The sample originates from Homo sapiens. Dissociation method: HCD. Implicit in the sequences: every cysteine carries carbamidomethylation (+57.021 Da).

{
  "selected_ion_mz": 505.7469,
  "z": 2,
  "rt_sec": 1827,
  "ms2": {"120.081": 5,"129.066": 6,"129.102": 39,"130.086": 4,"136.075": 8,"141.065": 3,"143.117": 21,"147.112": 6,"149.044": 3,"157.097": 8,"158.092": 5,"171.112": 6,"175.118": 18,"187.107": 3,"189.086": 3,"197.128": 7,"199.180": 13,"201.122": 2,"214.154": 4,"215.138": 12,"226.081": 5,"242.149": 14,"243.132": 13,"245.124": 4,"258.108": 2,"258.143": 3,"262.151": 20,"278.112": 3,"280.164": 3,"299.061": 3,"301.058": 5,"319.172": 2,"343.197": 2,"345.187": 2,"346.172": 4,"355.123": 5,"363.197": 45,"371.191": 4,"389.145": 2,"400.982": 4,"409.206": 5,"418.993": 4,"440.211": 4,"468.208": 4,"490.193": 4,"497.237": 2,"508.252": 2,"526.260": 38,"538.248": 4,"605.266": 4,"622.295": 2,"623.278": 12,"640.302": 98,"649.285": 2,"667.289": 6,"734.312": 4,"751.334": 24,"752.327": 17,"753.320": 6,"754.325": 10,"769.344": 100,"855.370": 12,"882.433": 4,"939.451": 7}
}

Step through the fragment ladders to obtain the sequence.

Precursor record: m/z 505.7469 | charge 2+ | neutral mass 1009.479 Da.

y ions: C-terminus first, starting mass water plus a proton (19.018):
y1 175.118: +156.100 = R
y2 262.151: +87.033 = S
y3 363.197: +101.046 = T
y4 526.260: +163.063 = Y
y5 640.302: +114.042 = N
y6 769.344: +129.042 = E
y7 882.433: +113.089 = L/I
y8 939.451: +57.018 = G
Difference between MH+ and the last y ion: 71.04 = A

b ions in order from the N-terminus, measured from a proton (1.007):
b ion 129.066: +128.059 = maybe Q, or A + G; order not shown
b ion 242.149: +113.083 = L/I
b ion 371.191: +129.042 = E

The matching sequence is AGIENYTSR, which has a calculated mass of 1009.483 Da. The mass differences alone cannot distinguish L from I.

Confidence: confident
Peak identities: 129.066 is b(2) | 136.075 is imm. Y | 143.117 is int. GI-CO | 158.092 is y(1)-NH3 | 171.112 is int. GI | 175.118 is y(1) | 189.086 is int. TS | 214.154 is a(3) | 215.138 is int. IE-CO | 242.149 is b(3) | 243.132 is int. IE | 245.124 is y(2)-NH3 | 262.151 is y(2) | 278.112 is int. NY | 343.197 is a(4) | 345.187 is y(3)-H2O | 346.172 is y(3)-NH3 | 363.197 is y(3) | 371.191 is b(4) | 468.208 is b(5)-NH3 | 497.237 is p-NH3++ | 508.252 is y(4)-H2O | 526.260 is y(4) | 622.295 is y(5)-H2O | 623.278 is y(5)-NH3 | 640.302 is y(5) | 751.334 is y(6)-H2O | 769.344 is y(6) | 882.433 is y(7) | 939.451 is y(8)